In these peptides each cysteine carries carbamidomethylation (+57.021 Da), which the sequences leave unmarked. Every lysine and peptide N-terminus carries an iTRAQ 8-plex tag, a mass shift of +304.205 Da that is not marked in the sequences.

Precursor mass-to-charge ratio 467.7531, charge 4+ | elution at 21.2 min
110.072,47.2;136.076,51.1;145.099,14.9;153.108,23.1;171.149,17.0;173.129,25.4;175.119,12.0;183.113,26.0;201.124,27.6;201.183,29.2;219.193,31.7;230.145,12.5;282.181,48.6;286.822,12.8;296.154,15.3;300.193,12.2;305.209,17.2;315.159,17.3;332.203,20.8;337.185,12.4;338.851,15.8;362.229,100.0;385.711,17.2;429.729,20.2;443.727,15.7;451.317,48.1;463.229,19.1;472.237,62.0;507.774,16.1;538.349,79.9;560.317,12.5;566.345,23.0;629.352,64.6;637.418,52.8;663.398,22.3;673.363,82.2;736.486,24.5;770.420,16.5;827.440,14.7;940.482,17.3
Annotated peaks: {"imm(H)": 110.07, "imm(Y)": 136.08, "b5^3+": 296.15, "b6^3+": 315.16, "y3^2+": 332.20, "b5^2+": 443.73, "y1": 451.32, "b6-H2O^2+": 463.23, "b6^2+": 472.24, "y2": 566.35, "y3": 663.40}
Best candidate: HYGSHGVYPDK
Match confidence: 99%
PTMs: only the fixed ones
Calculated mass: 1866.9838 Da
Error: -0.3 ppm
Intensity explained: 29%
Backbone bonds with an ion: 5 of 10
Measured neutral mass: 1866.983 Da
Specificity: one end was not made by the enzyme
Residues whose order the peaks leave open: H1-H5, V7-Y8

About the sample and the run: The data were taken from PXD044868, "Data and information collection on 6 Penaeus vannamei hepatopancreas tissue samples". Origin (species): Penaeus vannamei. Experimental condition: material: hepatopancreas; treatment: white spot syndrome virus infection; time: 12 h post infection. The protease here was trypsin. Analysis was carried out on Q Exactive HF.